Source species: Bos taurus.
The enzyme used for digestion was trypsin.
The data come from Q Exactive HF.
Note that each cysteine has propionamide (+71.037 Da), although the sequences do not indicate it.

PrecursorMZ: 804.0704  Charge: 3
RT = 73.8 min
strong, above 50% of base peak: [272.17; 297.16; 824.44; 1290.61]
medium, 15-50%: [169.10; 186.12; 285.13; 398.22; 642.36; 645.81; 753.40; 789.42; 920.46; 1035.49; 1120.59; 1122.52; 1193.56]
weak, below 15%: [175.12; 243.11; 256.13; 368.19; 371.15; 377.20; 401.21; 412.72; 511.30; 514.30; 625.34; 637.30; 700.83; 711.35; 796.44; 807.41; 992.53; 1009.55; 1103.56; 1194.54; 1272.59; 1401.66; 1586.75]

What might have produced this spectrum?
FHILNQAPAQPASDMFQLEPR (confidence 99%)

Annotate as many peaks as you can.
175.12 y1, 272.17 y2, 401.21 y3, 514.30 y4, 642.36 y5, 789.42 y6, 920.46 y7, 1035.49 y8, 1122.52 y9, 1193.56 y10, 1290.61 y11, 645.81 y11(2+), 285.13 b2, 398.22 b3, 511.30 b4, 625.34 b5, 753.40 b6, 377.20 b6(2+), 824.44 b7, 412.72 b7(2+), 992.53 b9, 1120.59 b10, 1272.59 y11-18, 700.83 y12-18(2+), 807.41 b7-17, 1103.56 b10-17, 796.44 a7, 169.10 AP internal, 243.11 NQ internal, 256.13 PAS internal, 297.16 QAP internal, 368.19 QAPA internal, 371.15 PASD internal

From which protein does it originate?
Cadherin-16 (CDH16, Q5E9G7), residues 165 to 185.

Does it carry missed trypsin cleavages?
None.